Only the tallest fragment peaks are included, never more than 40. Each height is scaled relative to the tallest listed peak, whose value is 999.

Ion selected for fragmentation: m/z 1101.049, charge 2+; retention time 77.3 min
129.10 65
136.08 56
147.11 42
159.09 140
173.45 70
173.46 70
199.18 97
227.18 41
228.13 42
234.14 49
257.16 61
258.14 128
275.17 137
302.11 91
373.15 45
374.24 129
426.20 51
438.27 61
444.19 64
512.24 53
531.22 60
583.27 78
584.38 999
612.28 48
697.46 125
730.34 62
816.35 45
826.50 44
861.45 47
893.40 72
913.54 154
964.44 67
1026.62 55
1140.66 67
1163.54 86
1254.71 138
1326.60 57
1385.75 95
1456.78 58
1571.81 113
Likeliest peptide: AAWDSVDAMNNLSEIPLVQK [99%]
PTMs: none
Elemental formula: C96H153N25O32S
Monoisotopic mass: 2200.0834 Da
Bonds covered: 15 of 19
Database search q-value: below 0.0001
Protein match: ModE-like regulatory protein (SMUL_2886, A0AA86AQT6)
Location: 46-65
Protein's organism: Sulfurospirillum multivorans
Observed mass: 2200.083 Da
Order not fixed by the main ion series: A1-D4, P16-L17
Fragment matches:
* 129.10 = y1-H2O
* 147.11 = y1
* 159.09 = Imm-W
* 228.13 = int NL
* 257.16 = y2-H2O
* 258.14 = y2-NH3
* 275.17 = y2
* 302.11 = int WD
* 373.15 = int AWD
* 374.24 = y3
* 438.27 = int PLVQ
* 444.19 = b4
* 531.22 = b5
* 584.38 = y5
* 612.28 = b6-H2O
* 697.46 = y6
* 816.35 = b8
* 826.50 = y7
* 913.54 = y8
* 1026.62 = y9
* 1140.66 = y10
* 1254.71 = y11
* 1385.75 = y12
* 1456.78 = y13
* 1571.81 = y14
Probably mixed in: IIGDETDMYAQAYFAYDSK, charge 2, m/z 1100.99; its peaks: b2 227.18, y2 234.14, y4 512.24, y5 583.27, y6 730.34, y7 893.40, y8 964.44, y10 1163.54, y11 1326.60

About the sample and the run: The study covers Sulfurospirillum multivorans and Sulfurospirillum cavolei NBRC 109482. Conditions of this sample: material: cells; extract: crude extract, short SDS gel cleanup. Protease for the digest: trypsin. Peptides were fragmented with HCD and the spectra were recorded on Orbitrap Fusion.